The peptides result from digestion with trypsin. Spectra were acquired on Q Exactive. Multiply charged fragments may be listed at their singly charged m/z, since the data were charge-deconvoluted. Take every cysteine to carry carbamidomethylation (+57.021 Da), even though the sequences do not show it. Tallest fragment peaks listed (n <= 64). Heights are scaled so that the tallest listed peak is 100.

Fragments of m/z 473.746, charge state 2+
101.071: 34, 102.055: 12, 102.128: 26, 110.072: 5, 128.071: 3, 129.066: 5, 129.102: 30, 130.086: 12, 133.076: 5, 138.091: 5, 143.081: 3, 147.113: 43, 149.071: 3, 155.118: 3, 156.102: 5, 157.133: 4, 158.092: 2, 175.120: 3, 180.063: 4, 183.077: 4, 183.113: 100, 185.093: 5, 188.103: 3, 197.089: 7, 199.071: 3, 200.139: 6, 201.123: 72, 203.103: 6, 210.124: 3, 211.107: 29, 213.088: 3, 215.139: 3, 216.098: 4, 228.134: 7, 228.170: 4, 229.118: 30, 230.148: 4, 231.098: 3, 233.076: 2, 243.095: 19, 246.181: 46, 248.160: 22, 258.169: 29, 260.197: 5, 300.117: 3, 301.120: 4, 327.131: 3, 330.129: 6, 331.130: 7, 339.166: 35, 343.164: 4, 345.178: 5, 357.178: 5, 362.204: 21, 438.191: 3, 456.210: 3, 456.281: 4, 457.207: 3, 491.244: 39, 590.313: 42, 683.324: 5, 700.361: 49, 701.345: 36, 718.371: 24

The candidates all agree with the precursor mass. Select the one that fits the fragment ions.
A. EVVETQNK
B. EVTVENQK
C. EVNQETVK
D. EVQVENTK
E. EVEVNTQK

D, EVQVENTK.

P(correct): 99%
Annotation: 201.123 a2+ | 700.361 y6-H2O+ | 147.113 y1+ | 590.313 y5+ | 491.244 y4+ | 701.345 y6-NH3+ | 339.166 b3-H2O+ | 101.071 imm. Q | 129.102 y1-H2O+ | 229.118 b2+ | 211.107 b2-H2O+ | 718.371 y6+ | 248.160 y2+ | 362.204 y3+ | 102.055 a1+ | 130.086 y1-NH3+ | 228.134 int. VQ | 200.139 int. VQ-CO | 357.178 b3+ | 345.178 y3-NH3+ | 230.148 y2-H2O+ | 216.098 int. NT | 343.164 int. VEN | 188.103 int. NT-CO